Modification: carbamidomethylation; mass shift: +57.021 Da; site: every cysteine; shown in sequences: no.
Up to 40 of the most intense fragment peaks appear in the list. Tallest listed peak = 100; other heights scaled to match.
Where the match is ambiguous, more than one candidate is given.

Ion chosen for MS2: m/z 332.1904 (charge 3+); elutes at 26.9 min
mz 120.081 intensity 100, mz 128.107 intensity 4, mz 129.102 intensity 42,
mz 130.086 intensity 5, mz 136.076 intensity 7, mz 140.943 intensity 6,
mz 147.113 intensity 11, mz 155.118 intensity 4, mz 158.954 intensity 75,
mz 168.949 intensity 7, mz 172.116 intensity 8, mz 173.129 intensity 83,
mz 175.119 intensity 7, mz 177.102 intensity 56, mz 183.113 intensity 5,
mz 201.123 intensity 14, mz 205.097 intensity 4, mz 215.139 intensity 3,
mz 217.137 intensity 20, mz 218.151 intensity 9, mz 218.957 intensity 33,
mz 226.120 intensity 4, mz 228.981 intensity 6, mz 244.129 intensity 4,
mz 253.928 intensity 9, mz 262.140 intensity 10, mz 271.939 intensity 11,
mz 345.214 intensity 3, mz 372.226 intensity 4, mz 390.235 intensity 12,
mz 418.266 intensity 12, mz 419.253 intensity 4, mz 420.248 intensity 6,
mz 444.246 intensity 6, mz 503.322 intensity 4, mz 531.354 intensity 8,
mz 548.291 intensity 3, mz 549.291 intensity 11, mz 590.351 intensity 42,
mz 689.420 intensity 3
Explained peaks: 120.081 = imm. F; 177.102 = a2; 129.102 = y1-H2O; 590.351 = y5; 390.235 = y3; 147.113 = y1; 262.140 = y2; 444.246 = int SIKD; 130.086 = y1-NH3; 205.097 = b2; 503.322 = y4; 372.226 = y3-H2O; 244.129 = y2-H2O; 689.420 = y6; 345.214 = y6++
Suggested sequence: GFTVSIKDK 99%
Elemental formula: C45H75N11O14 | Share of listed intensity explained: 46% | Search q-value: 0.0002 | Order not fixed by the main ion series: G1-F2

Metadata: Sample details: organism: Metallosphaera javensis; material: whole cells; treatment: none (host monoculture). Digestion: trypsin. Acquisition: HCD on Orbitrap Exploris 480.